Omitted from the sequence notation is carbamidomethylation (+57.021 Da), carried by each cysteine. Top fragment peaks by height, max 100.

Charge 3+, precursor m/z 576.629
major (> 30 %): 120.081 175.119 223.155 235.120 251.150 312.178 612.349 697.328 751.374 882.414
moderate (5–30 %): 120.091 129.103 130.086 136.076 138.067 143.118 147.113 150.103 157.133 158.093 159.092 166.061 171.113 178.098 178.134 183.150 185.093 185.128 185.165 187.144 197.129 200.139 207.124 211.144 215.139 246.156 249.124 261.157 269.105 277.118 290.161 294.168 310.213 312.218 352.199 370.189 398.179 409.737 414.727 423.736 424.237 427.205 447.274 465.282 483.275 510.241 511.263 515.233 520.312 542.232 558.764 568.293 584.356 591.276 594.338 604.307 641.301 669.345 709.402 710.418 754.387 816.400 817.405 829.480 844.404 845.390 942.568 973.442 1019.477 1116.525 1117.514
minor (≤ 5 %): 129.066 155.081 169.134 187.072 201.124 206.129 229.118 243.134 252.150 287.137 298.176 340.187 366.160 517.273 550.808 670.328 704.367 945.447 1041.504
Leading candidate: HLTLFPHMFSNVER, probability 0.99
Modifications: none; Formula: C79H118N22O20S; Calculated mass: 1726.8613 Da; Share of listed intensity explained: 41%; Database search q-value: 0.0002; Taxon: Caenorhabditis elegans; Measured neutral mass: 1726.865 Da
Peak assignments: 120.08 [immonium F], 223.16 [a2], 882.41 [y7], 251.15 [b2], 175.12 [y1], 751.37 [y6], 612.35 [b5], 1116.53 [y9], 510.24 [y8 2+], 604.31 [y5], 1019.48 [y8], 558.76 [y9 2+], 465.28 [b4], 584.36 [a5], 709.40 [b6], 352.20 [b3], 594.34 [b5-H2O], 424.24 [b7 2+ iso1], 423.74 [b7 2+], 158.09 [y1-NH3], 414.73 [b7-H2O 2+], 447.27 [b4-H2O], 287.14 [y2-NH3], 517.27 [y4], 366.16 [int. PHM]

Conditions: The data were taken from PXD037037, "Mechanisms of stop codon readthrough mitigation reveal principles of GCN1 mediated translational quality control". Species listed for the study: Caenorhabditis elegans and Homo sapiens. Digest: trypsin. Setup: Q Exactive HF, HCD.